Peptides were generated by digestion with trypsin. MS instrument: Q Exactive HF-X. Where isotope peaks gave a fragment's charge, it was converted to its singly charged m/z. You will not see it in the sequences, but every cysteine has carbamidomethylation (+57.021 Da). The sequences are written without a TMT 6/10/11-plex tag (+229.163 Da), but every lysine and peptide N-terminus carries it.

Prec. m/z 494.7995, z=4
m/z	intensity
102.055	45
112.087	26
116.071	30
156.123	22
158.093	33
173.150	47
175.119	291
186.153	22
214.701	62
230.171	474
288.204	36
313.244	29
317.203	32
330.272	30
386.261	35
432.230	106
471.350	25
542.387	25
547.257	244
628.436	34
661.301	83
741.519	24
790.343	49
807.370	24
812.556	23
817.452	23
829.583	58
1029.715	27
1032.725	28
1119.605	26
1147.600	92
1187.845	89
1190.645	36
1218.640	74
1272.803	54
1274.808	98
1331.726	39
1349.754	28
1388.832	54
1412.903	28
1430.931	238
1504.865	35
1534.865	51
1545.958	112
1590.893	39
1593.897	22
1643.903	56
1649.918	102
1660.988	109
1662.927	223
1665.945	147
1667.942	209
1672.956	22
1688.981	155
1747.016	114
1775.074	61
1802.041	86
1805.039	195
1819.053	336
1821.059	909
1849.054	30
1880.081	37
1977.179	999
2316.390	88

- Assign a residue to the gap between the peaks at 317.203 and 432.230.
  The gap is 115.027, which matches aspartate (D), residue mass 115.027.

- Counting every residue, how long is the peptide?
  Its length is 11 residues.

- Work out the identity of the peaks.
  175.119 y1 +R, 288.204 y2 +I, 829.583 y5 +ALK, 317.203 b1 +S, 432.230 b2 +D, 547.257 b3 +D, 661.301 b4 +N, 790.343 b5 +E, 1147.600 b6 +K, 1218.640 b7 +A, 1331.726 b8 +L, 1688.981 b9 +K, 158.093 y1-NH3, 628.436 y3-NH3, 741.519 y4-NH3, 812.556 y5-NH3, 1412.903 y8-NH3, 1119.605 a6, 1190.645 a7, 1660.988 a9, 542.387 internal-KAL, 102.055 immonium E, 112.087 immonium R-NH3, 230.171 intact tag

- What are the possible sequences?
  SDDNEKALKIR
Match probability: 99%
Other candidates: none found

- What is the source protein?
  Adenylate kinase 2, mitochondrial (AK2, P54819), residues 176 to 186.

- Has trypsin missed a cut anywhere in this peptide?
  Yes, 2; the enzyme did not cut after K6 and K9.

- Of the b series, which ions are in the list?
  b1, b2, b3, b4, b5, b6, b7, b8 and b9.